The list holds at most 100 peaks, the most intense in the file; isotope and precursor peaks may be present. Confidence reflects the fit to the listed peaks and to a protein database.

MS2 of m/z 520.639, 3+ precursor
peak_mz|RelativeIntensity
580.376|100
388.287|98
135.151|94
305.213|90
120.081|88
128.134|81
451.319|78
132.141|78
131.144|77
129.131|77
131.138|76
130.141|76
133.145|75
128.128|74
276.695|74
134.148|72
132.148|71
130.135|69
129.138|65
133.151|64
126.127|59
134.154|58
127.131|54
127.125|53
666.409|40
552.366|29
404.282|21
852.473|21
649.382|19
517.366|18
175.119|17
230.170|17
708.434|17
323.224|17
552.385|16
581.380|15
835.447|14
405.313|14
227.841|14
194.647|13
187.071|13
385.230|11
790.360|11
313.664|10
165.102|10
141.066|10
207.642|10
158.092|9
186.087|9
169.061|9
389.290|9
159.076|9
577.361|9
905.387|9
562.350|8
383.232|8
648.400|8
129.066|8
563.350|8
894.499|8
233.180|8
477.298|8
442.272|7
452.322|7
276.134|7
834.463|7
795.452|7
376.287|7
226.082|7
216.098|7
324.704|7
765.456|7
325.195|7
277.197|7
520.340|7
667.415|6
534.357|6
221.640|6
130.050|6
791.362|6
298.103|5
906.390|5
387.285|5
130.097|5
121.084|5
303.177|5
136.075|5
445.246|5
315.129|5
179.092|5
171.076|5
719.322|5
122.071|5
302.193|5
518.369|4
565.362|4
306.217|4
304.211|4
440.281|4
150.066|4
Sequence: K[TMTpro]FQGENTK[TMTpro]
Chance of being right: 85%
Competing matches: [TMTpro]-KFQGENTK[TMTpro], 5%
Intensity explained: 78%; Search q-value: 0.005; Source protein: Coiled-coil domain-containing protein 124 (CCDC124, Q96CT7); Protein positions: 4-11; Organism: Homo sapiens; Order taken from the database: K1-F2
Assigned peaks (first sequence): [(580.376, "b2"), (135.151, "reporter ion"), (305.213, "intact tag"), (120.081, "F immonium"), (128.134, "reporter ion"), (451.319, "y1"), (132.141, "reporter ion"), (131.144, "reporter ion"), (129.131, "reporter ion"), (131.138, "reporter ion"), (130.141, "reporter ion"), (133.145, "reporter ion"), (128.128, "reporter ion"), (134.148, "reporter ion"), (132.148, "reporter ion"), (130.135, "reporter ion"), (129.138, "reporter ion"), (133.151, "reporter ion"), (126.127, "reporter ion"), (134.154, "reporter ion"), (127.131, "reporter ion"), (127.125, "reporter ion"), (666.409, "y3"), (552.366, "y2"), (852.473, "y5"), (649.382, "y3-NH3"), (708.434, "b3"), (552.385, "a2"), (581.380, "b2 isotope"), (835.447, "y5-NH3"), (405.313, "a1"), (187.071, "internal GE"), (158.092, "internal QG-CO"), (186.087, "internal QG"), (169.061, "internal GE-H2O"), (159.076, "internal GE-CO"), (383.232, "b4++"), (648.400, "y3-H2O"), (894.499, "b5"), (452.322, "y1 isotope"), (276.134, "internal FQ"), (834.463, "y5-H2O"), (795.452, "y4"), (216.098, "internal NT"), (324.704, "y3-H2O++"), (765.456, "b4"), (325.195, "y3-NH3++"), (667.415, "y3 isotope"), (534.357, "y2-H2O"), (121.084, "F immonium isotope"), (315.129, "internal QGE"), (306.217, "intact tag isotope")]

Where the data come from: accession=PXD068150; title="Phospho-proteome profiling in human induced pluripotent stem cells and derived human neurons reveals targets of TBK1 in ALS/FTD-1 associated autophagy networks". The sample was obtained from Homo sapiens. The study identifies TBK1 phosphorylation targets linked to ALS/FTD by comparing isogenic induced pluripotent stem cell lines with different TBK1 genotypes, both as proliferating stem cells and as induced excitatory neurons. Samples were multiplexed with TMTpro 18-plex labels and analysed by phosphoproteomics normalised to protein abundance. Sample conditions: method: TMTpro 18-plex, Orbitrap HCD MS2. Digestion of the proteins employed trypsin. Fragmented by HCD.